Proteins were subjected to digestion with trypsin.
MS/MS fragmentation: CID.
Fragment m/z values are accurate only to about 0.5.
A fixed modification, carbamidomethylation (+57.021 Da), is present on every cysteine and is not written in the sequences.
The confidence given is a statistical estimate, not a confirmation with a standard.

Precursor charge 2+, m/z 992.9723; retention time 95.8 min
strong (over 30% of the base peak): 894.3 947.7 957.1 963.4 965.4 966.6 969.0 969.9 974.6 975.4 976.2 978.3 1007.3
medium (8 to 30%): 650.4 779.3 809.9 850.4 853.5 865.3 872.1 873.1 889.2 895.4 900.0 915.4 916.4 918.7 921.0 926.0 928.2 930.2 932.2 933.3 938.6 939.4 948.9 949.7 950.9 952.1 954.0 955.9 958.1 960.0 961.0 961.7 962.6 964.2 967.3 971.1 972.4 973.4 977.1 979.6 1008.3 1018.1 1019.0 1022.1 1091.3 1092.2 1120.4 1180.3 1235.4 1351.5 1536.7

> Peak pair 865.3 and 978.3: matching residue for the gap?
The residue mass of leucine or isoleucine (L/I) is 113.1, which matches the gap of 113.0.

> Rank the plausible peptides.
#1 DAVYDADDLLDEFATLAK 99%

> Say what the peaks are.
978.3,b9
894.3,y8
1007.3,y9
850.4,y15^2
900.0,y16^2
779.3,y7
895.4,y8 13C
650.4,y6
1091.3,b10
1536.7,y14
1235.4,y11
1008.3,y9 13C
865.3,b8
1120.4,y10

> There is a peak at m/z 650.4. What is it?
m/z 650.4: y6, the last 6 residues (FATLAK), charge 1+.